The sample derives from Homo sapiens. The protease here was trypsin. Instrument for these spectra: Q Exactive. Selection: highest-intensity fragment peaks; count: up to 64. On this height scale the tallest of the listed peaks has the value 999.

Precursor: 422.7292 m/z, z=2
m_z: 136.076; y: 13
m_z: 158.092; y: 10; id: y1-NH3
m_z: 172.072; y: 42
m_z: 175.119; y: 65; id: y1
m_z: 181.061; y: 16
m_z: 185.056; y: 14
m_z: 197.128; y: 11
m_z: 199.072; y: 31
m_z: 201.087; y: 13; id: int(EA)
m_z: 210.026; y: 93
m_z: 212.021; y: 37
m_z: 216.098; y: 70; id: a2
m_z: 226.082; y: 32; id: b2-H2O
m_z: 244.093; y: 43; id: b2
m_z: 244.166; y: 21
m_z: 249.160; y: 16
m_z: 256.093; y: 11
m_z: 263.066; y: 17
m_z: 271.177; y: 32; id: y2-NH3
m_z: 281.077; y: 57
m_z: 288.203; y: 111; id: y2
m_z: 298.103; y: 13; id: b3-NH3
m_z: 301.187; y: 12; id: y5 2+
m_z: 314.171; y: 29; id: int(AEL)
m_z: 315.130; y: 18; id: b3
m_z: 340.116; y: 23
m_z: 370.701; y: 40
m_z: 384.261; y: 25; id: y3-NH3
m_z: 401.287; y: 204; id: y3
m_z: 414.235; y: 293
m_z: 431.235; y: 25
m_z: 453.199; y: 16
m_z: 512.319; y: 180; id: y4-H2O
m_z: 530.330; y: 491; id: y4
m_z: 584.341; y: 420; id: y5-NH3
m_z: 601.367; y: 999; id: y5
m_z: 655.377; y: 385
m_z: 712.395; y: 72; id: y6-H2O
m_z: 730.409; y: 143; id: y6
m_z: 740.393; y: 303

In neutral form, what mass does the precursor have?
843.444 Da, from (m/z − 1.00728) × 2.

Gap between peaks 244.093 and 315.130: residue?
The interval measures 71.037 and matches alanine (A), residue mass 71.037.

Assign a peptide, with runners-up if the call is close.
NEAELLR [0.90] or NEAEILR [0.10]
The I/L forms fit the peaks equally well.

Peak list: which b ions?
b2 and b3.

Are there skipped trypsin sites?
Missed cleavages: none.